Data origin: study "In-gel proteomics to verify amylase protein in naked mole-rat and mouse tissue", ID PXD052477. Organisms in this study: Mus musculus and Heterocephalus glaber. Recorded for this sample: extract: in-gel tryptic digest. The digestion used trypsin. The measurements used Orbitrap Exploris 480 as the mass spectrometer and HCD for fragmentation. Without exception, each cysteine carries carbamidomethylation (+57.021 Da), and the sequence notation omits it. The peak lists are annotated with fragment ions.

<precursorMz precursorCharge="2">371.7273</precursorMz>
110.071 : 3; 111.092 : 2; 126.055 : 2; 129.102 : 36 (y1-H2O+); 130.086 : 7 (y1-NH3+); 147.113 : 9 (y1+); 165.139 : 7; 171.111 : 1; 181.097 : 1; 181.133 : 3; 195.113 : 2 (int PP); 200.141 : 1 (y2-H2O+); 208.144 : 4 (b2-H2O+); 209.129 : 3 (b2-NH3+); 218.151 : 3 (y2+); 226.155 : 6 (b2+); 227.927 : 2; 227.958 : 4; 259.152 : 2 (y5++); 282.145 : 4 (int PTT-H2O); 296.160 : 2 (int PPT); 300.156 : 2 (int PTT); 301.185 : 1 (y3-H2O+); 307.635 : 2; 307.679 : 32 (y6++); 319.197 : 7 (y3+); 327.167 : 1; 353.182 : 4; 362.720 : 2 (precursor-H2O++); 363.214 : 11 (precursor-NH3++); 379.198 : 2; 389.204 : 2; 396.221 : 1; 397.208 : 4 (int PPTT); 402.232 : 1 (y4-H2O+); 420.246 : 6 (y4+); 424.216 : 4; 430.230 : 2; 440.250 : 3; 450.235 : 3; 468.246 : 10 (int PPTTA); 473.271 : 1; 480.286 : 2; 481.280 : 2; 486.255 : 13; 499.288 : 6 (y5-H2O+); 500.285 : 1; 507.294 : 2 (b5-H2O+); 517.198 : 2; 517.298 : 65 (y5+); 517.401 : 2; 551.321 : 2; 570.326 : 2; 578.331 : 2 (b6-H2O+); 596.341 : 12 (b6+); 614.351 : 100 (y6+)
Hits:
1. KPPTTAK [near certain, 99%]
Chemical formula: C33H59N9O10; Mass error: +2.1 ppm; Explained intensity: 82%; Bonds covered: 6 of 6; Protein match: Glutathione S-transferase (LOC101714852, G5BC72); Organism: Heterocephalus glaber; Neutral mass: 741.440 Da; Residues whose order the peaks leave open: none